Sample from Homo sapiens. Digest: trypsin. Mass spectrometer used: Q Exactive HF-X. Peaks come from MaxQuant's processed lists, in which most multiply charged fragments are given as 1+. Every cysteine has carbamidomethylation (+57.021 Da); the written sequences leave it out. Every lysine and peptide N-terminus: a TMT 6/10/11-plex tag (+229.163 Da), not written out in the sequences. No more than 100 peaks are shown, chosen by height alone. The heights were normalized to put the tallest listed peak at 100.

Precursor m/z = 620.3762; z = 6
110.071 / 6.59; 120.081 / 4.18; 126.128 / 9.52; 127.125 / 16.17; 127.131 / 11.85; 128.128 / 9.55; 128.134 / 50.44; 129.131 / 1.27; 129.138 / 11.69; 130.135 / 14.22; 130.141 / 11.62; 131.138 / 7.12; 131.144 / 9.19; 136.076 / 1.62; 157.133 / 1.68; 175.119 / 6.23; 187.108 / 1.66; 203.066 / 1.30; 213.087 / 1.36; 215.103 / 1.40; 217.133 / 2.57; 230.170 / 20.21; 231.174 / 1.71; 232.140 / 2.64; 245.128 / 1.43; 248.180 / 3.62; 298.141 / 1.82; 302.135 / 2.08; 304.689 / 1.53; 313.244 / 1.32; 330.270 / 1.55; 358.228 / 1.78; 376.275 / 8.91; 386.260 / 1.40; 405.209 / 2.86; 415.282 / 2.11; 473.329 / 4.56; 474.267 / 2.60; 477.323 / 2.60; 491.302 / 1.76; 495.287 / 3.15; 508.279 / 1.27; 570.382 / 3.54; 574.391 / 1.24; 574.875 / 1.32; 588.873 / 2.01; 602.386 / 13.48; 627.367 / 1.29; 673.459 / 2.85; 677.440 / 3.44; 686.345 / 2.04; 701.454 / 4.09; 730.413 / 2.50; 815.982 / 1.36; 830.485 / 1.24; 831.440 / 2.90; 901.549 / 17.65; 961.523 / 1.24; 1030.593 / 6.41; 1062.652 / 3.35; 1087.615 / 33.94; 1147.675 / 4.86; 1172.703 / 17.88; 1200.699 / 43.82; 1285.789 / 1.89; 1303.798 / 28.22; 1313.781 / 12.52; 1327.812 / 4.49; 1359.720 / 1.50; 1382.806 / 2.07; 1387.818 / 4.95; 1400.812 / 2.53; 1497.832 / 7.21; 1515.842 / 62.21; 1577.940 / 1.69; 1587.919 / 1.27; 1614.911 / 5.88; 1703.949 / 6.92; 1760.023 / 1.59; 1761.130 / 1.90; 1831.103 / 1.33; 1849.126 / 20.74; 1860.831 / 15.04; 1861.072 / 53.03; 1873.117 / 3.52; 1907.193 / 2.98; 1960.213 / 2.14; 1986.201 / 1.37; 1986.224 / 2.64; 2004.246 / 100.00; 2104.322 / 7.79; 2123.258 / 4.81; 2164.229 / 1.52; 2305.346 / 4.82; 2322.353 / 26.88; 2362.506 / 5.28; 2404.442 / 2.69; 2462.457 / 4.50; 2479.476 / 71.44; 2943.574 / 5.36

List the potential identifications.
KAQDEGLLSDVVPFKVPGKDTVTK 0.99

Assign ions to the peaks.
2004.246: y12, 1515.842: b10, 128.134: reporter ion, 1200.699: b7, 1087.615: b6, 1303.798: y8, 230.170: cleaved tag, 1172.703: a7, 901.549: b4, 127.125: reporter ion, 130.135: reporter ion, 602.386: internal PFK, 1313.781: b8, 127.131: reporter ion, 129.138: reporter ion, 130.141: reporter ion, 128.128: reporter ion, 126.128: reporter ion, 131.144: reporter ion, 376.275: y1, 1497.832: b10-H2O, 131.138: reporter ion, 1030.593: b5, 1614.911: b11, 120.081: immonium F, 701.454: internal VPFK, 677.440: y4, 1907.193: y11, 2404.442: y16, 1986.224: y12-H2O, 477.323: y2, 217.133: internal PF-CO, 1400.812: b9, 302.135: internal SDV, 1382.806: b9-H2O, 1285.789: y8-H2O, 231.174: cleaved tag isotope, 187.108: internal DV-CO, 245.128: internal PF, 215.103: internal DV, 203.066: internal SD, 627.367: internal PGKD, 129.131: reporter ion

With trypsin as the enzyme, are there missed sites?
Cleavage did not occur after K1, K15 and K19; the total is 3.